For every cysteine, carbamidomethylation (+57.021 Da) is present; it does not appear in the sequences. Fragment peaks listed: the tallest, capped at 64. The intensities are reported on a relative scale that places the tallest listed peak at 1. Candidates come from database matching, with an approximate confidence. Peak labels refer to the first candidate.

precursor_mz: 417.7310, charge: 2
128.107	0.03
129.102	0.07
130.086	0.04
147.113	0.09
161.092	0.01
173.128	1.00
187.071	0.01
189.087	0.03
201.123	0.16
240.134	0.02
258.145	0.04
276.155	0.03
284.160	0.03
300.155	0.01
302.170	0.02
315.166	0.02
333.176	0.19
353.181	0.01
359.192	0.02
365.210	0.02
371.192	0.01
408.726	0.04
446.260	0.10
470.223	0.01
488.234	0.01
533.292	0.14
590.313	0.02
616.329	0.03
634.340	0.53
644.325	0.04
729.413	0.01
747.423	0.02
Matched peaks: y1 (147.113), y2 (276.155), y3 (333.176), y4 (446.260), y5 (533.292), y6 (634.340), y7 (747.423), b2 (201.123), b3 (302.170), y1-H2O (129.102), y1-NH3 (130.086), y2-H2O (258.145), y3-H2O (315.166), y6-H2O (616.329), y7-H2O (729.413), y7-H2O++ (365.210), b3-H2O (284.160), b4-H2O (371.192), a2 (173.128), prec-H2O++ (408.726), int TS-CO (161.092), int GE (187.071), int TS (189.087), int IGE (300.155), int TSIG (359.192)
Plausible peptides: {"SLTSIGEK": "99%"}
PTMs: none
Molecular formula: C35H63N9O14
Calculated monoisotopic mass: 833.4494 Da
Precursor error: -2.4 ppm
Explained intensity: 95%
Bond coverage: 7 of 7
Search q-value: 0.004
Measured neutral mass: 833.447 Da
Order not shown by the fragments: none

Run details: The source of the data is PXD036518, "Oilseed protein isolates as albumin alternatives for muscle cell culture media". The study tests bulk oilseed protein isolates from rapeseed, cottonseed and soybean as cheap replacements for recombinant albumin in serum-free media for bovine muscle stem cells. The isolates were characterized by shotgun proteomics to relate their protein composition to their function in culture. Recorded for this sample: organism: Glycine max; material: soybean protein isolate; extract: alkaline extraction, acid precipitation, soluble at pH 7.2, ultrafiltration 3 kDa. Cleaved with trypsin. The measurements used Orbitrap Exploris 480 as the mass spectrometer and HCD for fragmentation.